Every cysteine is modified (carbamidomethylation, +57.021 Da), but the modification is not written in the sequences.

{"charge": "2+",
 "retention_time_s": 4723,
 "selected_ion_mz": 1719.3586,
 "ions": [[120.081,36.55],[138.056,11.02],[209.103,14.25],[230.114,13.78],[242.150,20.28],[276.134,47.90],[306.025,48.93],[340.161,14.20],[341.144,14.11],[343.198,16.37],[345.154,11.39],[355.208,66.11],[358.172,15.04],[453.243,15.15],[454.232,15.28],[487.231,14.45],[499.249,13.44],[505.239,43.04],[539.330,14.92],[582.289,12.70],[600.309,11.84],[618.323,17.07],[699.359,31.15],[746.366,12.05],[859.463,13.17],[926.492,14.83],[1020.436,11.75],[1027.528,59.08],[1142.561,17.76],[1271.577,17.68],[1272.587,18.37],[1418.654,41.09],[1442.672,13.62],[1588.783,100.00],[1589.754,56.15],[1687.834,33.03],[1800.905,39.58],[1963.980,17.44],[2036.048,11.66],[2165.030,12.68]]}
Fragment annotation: 355.208 -> y3 +HAK | 539.330 -> y5 +AI | 699.359 -> y6 +C | 926.492 -> y8 +NL | 1027.528 -> y9 +T | 1142.561 -> y10 +D | 1418.654 -> y12 +FE | 1588.783 -> y14 +GL | 1687.834 -> y15 +V | 1800.905 -> y16 +L | 1963.980 -> y17 +Y | 276.134 -> b2 +FQ | 505.239 -> b5 +SAA | 618.323 -> b6 +I | 859.463 -> b9 +GAL | 345.154 -> b3-H2O | 487.231 -> b5-H2O | 600.309 -> b6-H2O | 209.103 -> internal HA | 230.114 -> internal SAA | 242.150 -> internal LQ | 343.198 -> internal SAAI | 358.172 -> internal QSAA | 120.081 -> imm. F
Possible sequences:
* FQSAAIGALQEASEAYLVGLFEDTNLCAIHAK | 0.90
Formula: C153H237N39O49S; Monoisotopic mass: 3436.6973 Da; Mass error: +1.6 ppm; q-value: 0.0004; Protein match: Histone H3.3 (H3-3A, P84243); Organism: Homo sapiens; Precursor neutral mass: 3436.703 Da

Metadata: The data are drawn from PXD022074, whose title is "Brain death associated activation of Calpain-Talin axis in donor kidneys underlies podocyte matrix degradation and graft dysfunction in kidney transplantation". Sample from Homo sapiens. Recorded for this sample: run type: fraction series; material: kidney cortex biopsy, pooled; fraction: gel slice 21. The protease used was trypsin. Acquired on Q Exactive HF.